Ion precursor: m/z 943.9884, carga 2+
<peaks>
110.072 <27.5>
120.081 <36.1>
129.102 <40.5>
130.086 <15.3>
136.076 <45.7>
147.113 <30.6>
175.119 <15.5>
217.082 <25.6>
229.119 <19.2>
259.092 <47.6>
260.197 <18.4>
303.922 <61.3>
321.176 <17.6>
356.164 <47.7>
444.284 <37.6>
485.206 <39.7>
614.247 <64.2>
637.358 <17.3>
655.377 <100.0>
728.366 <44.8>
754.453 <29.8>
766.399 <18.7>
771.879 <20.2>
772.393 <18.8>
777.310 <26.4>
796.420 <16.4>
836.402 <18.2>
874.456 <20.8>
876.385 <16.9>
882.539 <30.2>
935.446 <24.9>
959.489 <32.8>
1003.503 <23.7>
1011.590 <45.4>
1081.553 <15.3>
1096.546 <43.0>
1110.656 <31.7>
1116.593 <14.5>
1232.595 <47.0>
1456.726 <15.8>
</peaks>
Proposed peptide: C(pyrocam)LVEEYVEKVPNPSLK (more likely than not)
Measured neutral mass: 1885.962 Da
Peaks accounted for: 655.377 (y6), 614.247 (b5), 356.164 (b3), 259.092 (int EE), 1232.595 (b10), 136.076 (imm. Y), 1011.590 (y9), 129.102 (y1-H2O), 485.206 (b4), 444.284 (y4), 1110.656 (y10), 147.113 (y1), 882.539 (y8), 754.453 (y7), 777.310 (b6), 229.119 (int VE), 766.399 (y13^2), 260.197 (y2), 637.358 (y11^2), 876.385 (b7), 130.086 (y1-NH3)

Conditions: The biological source of the sample is Mus musculus. Conditions of this sample: genotype: wild type; health: healthy. The enzyme used for digestion was trypsin. The measurements used Q Exactive HF-X as the mass spectrometer and HCD for fragmentation.